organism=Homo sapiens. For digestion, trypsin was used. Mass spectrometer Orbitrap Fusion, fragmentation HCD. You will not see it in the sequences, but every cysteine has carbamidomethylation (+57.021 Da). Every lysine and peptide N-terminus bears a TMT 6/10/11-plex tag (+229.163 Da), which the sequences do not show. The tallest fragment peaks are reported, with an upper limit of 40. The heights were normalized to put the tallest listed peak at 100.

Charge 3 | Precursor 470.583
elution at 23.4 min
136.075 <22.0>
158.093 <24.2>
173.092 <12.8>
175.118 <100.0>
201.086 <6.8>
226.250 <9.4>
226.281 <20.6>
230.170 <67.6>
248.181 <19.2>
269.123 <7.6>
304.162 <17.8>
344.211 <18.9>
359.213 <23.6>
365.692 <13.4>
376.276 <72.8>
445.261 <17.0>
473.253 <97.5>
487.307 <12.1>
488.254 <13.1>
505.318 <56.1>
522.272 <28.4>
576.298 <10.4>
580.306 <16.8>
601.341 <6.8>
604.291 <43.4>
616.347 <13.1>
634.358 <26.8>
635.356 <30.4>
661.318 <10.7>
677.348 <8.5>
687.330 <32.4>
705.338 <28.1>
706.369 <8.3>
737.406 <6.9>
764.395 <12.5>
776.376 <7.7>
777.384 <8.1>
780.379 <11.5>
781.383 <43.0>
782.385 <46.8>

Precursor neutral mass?
1408.727 Da, the result of (m/z minus 1.00728) times 3.

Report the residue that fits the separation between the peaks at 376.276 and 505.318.
The gap is 129.042, which matches glutamate (E), residue mass 129.043.

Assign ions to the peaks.
int(TA) 173.092, int(AE) 201.086, whole tag 230.170, b1 344.211, y1 376.276, a2 445.261, b2 473.253, y2-H2O 487.307, y2 505.318, a3 576.298, b3 604.291, y3-H2O 616.347, y3 634.358, a4 677.348, b4-H2O 687.330, b4 705.338, b5 776.376

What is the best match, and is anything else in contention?
NEMTAEEK
Assignment confidence: confident
Runners-up: n/a

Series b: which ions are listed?
b1, b2, b3, b4 and b5.

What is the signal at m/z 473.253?
At m/z 473.253: b2, corresponding to the first 2 residues (NE), charge 1+.

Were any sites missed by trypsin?
There are none.